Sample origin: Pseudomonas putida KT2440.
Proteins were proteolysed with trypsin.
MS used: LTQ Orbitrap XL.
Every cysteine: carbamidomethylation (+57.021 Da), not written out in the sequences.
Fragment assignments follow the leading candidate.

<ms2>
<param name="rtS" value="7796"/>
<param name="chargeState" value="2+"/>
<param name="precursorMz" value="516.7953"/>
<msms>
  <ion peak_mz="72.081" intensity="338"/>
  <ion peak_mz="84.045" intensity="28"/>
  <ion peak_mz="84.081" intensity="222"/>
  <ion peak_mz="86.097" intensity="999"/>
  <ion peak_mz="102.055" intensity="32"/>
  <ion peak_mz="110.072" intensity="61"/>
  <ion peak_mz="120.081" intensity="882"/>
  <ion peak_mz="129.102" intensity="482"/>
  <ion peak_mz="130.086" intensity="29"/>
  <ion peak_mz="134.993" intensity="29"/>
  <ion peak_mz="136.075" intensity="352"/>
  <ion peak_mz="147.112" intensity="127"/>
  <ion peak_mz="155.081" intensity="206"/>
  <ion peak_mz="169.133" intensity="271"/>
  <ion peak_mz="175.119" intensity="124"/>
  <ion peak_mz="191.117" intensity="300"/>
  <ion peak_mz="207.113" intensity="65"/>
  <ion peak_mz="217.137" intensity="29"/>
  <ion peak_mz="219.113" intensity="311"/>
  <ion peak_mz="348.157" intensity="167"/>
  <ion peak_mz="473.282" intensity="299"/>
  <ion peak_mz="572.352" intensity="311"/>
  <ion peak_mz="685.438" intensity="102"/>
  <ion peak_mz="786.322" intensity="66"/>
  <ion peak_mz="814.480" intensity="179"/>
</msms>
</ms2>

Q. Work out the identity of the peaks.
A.
  175.12 y1 +R
  473.28 y4 +GQL
  572.35 y5 +V
  685.44 y6 +L
  814.48 y7 +E
  219.11 b2 +FA
  348.16 b3 +E
  191.12 a2
  72.08 imm. V
  84.05 imm. E-H2O
  86.10 imm. L/I
  102.06 imm. E
  120.08 imm. F

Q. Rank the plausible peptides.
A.
- FAELVGQLR: 99%

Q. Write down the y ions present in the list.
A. y1, y4, y5, y6 and y7.